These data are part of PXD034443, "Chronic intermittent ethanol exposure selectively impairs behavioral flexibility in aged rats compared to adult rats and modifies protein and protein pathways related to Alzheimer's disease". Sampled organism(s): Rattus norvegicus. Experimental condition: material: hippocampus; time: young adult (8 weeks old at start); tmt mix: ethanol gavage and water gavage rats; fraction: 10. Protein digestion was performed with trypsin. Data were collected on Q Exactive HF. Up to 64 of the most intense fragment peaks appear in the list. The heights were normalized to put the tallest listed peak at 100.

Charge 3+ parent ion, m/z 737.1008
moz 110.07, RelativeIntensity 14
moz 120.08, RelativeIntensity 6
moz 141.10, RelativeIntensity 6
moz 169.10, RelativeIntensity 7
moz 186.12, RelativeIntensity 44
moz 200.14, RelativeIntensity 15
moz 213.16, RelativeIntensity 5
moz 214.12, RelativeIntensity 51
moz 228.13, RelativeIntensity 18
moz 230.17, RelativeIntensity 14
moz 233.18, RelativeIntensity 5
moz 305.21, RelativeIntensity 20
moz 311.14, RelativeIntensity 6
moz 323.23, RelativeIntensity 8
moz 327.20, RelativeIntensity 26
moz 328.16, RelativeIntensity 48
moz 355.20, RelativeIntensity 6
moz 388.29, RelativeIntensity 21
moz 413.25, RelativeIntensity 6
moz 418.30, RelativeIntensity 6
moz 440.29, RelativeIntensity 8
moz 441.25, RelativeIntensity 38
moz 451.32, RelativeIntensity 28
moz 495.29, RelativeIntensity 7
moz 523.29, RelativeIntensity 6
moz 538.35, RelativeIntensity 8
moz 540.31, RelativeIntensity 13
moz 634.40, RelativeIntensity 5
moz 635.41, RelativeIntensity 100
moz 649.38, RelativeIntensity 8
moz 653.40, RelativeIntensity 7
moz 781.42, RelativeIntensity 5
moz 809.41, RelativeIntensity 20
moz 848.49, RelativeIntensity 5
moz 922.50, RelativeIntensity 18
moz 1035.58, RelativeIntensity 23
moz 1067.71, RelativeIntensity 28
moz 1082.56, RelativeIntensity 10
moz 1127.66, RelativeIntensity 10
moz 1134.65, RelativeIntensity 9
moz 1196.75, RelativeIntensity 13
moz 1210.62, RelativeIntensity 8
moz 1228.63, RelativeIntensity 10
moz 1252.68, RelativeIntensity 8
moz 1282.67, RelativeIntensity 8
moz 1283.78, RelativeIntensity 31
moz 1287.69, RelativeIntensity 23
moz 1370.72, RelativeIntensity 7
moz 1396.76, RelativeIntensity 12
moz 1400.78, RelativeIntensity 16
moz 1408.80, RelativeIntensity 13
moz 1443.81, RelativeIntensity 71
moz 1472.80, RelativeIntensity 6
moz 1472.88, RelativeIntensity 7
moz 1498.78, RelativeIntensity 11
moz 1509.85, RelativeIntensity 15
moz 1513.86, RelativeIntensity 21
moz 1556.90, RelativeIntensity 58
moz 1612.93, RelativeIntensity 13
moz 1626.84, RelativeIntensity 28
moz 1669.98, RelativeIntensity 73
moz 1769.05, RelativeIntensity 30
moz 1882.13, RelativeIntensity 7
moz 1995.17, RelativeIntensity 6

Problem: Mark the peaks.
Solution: 186.12 = a2 | 200.14 = internal NL-CO | 213.16 = internal LV | 214.12 = b2 | 228.13 = internal NL | 305.21 = intact tag | 311.14 = b3-NH3 | 327.20 = internal VNL | 328.16 = b3 | 413.25 = a4 | 440.29 = internal NLVL | 441.25 = b4 | 451.32 = y1 | 523.29 = b5-NH3 | 538.35 = y2 | 540.31 = b5 | 635.41 = y3 | 649.38 = internal SEK(tmtpro) | 653.40 = b6 | 809.41 = internal C(cam)SEK(tmtpro) | 1067.71 = y4 | 1196.75 = y5 | 1283.78 = y6 | 1443.81 = y7 | 1556.90 = y8 | 1669.98 = y9 | 1769.05 = y10 | 1882.13 = y11

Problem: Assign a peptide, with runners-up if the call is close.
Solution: NVNLVLLC(cam)SEK(tmtpro)PSK(tmtpro) (0.99)